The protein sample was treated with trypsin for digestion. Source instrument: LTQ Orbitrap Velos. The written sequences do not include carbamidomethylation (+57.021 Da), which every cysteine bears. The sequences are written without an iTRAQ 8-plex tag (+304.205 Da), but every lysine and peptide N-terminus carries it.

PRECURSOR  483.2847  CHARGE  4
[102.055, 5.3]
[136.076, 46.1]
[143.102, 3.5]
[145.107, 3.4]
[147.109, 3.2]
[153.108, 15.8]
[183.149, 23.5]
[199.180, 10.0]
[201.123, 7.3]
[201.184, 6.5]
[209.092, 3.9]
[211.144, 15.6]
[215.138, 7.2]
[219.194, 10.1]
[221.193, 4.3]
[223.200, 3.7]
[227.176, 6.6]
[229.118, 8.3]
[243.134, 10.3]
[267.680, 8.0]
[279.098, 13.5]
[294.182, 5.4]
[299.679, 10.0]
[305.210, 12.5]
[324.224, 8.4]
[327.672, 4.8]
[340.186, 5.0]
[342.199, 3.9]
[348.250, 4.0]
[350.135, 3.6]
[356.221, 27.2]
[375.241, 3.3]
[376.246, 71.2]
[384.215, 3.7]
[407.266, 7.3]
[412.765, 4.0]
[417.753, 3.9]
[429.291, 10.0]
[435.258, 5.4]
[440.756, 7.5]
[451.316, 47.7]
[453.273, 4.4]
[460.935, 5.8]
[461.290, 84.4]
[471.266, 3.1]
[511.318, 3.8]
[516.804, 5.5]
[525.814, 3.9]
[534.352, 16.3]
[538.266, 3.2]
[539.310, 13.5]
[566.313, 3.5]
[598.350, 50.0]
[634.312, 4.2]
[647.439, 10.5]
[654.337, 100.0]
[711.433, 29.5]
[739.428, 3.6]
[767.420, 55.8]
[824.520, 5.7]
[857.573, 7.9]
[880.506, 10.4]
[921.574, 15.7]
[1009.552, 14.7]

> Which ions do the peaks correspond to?
451.316: y1 | 598.350: y2 | 299.679: y2^2 | 711.433: y3 | 356.221: y3^2 | 824.520: y4 | 412.765: y4^2 | 921.574: y5 | 461.290: y5^2 | 525.814: y6^2 | 376.246: b1 | 539.310: b2 | 654.337: b3 | 767.420: b4 | 880.506: b5 | 1009.552: b6 | 534.352: y2-64 | 267.680: y2-64^2 | 647.439: y3-64 | 324.224: y3-64^2 | 857.573: y5-64 | 429.291: y5-64^2 | 516.804: y6-18^2 | 348.250: a1 | 511.318: a2 | 739.428: a4 | 183.149: PI-28 internal | 199.180: LI-28 internal | 201.123: DL-28 internal | 211.144: PI internal | 215.138: IE-28 internal | 227.176: LI internal | 229.118: DL internal | 243.134: IE internal | 279.098: YD internal | 340.186: IEP internal | 342.199: DLI internal | 102.055: Imm-E | 136.076: Imm-Y | 305.210: cleaved tag

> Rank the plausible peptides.
AYDLIEPIIM(ox)K
Estimated confidence: 0.99

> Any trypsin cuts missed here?
No.

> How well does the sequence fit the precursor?
The theoretical value, m/z 483.2849, yields a relative error of -0.5 ppm.